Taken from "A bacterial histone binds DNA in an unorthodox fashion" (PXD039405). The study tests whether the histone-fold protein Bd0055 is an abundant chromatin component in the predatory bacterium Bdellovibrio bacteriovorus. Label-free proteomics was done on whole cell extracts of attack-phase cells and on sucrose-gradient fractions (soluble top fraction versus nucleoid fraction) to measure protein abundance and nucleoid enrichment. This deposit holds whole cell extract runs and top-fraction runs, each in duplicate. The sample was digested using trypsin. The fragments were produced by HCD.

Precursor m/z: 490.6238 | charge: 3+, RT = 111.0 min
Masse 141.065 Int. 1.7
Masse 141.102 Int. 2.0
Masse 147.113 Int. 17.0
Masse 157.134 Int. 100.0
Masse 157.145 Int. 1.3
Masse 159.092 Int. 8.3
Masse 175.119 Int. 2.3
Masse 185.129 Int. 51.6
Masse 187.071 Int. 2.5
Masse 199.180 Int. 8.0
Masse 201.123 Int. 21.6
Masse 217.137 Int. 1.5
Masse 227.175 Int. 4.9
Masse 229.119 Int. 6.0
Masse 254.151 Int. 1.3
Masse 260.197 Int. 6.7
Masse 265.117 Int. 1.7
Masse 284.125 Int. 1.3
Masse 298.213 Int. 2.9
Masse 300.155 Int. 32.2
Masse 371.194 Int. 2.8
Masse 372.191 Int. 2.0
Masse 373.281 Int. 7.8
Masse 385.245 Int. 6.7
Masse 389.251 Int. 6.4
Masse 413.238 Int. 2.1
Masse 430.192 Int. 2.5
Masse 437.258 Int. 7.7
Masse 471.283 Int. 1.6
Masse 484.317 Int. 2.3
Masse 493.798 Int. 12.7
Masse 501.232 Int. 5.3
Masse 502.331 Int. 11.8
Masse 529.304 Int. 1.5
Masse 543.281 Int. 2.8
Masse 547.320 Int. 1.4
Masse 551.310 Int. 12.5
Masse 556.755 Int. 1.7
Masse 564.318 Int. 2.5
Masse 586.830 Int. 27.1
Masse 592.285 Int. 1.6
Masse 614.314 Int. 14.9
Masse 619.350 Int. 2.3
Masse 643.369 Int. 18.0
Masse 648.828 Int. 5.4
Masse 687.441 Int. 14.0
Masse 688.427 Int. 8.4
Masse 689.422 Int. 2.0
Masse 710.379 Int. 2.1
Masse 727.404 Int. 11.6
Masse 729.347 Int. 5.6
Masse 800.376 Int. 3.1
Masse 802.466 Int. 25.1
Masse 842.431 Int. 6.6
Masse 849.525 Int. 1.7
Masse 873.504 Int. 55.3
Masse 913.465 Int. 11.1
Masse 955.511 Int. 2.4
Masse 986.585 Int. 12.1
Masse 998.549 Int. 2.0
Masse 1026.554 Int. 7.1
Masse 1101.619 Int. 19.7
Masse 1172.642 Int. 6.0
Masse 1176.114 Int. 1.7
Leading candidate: ALLADIADK[+57.0215]ELLK, likely
Ion assignments:
Masse 141.065 Int. 1.7 ?
Masse 141.102 Int. 2.0 ?
Masse 147.113 Int. 17.0 y1
Masse 157.134 Int. 100.0 a2
Masse 157.145 Int. 1.3 ?
Masse 159.092 Int. 8.3 ?
Masse 175.119 Int. 2.3 ?
Masse 185.129 Int. 51.6 b2
Masse 187.071 Int. 2.5 int. AD
Masse 199.180 Int. 8.0 int. LL-CO
Masse 201.123 Int. 21.6 int. DI-CO
Masse 217.137 Int. 1.5 ?
Masse 227.175 Int. 4.9 int. LL
Masse 229.119 Int. 6.0 int. DI
Masse 254.151 Int. 1.3 ?
Masse 260.197 Int. 6.7 y2
Masse 265.117 Int. 1.7 ?
Masse 284.125 Int. 1.3 ?
Masse 298.213 Int. 2.9 b3
Masse 300.155 Int. 32.2 int. LAD
Masse 371.194 Int. 2.8 int. ADIA
Masse 372.191 Int. 2.0 int. ADK[+57.0215]
Masse 373.281 Int. 7.8 y3
Masse 385.245 Int. 6.7 ?
Masse 389.251 Int. 6.4 ?
Masse 413.238 Int. 2.1 int. LLAD
Masse 430.192 Int. 2.5 int. DK[+57.0215]E
Masse 437.258 Int. 7.7 y7++
Masse 471.283 Int. 1.6 ?
Masse 484.317 Int. 2.3 y4-H2O
Masse 493.798 Int. 12.7 y8++
Masse 501.232 Int. 5.3 int. ADK[+57.0215]E
Masse 502.331 Int. 11.8 ?
Masse 529.304 Int. 1.5 ?
Masse 543.281 Int. 2.8 int. DK[+57.0215]EL
Masse 547.320 Int. 1.4 ?
Masse 551.310 Int. 12.5 y9++
Masse 556.755 Int. 1.7 ?
Masse 564.318 Int. 2.5 ?
Masse 586.830 Int. 27.1 y10++
Masse 592.285 Int. 1.6 ?
Masse 614.314 Int. 14.9 ?
Masse 619.350 Int. 2.3 ?
Masse 643.369 Int. 18.0 y11++
Masse 648.828 Int. 5.4 ?
Masse 687.441 Int. 14.0 y5
Masse 688.427 Int. 8.4 ?
Masse 689.422 Int. 2.0 ?
Masse 710.379 Int. 2.1 ?
Masse 727.404 Int. 11.6 ?
Masse 729.347 Int. 5.6 ?
Masse 800.376 Int. 3.1 ?
Masse 802.466 Int. 25.1 y6
Masse 842.431 Int. 6.6 ?
Masse 849.525 Int. 1.7 ?
Masse 873.504 Int. 55.3 y7
Masse 913.465 Int. 11.1 ?
Masse 955.511 Int. 2.4 ?
Masse 986.585 Int. 12.1 y8
Masse 998.549 Int. 2.0 ?
Masse 1026.554 Int. 7.1 ?
Masse 1101.619 Int. 19.7 y9
Masse 1172.642 Int. 6.0 y10
Masse 1176.114 Int. 1.7 ?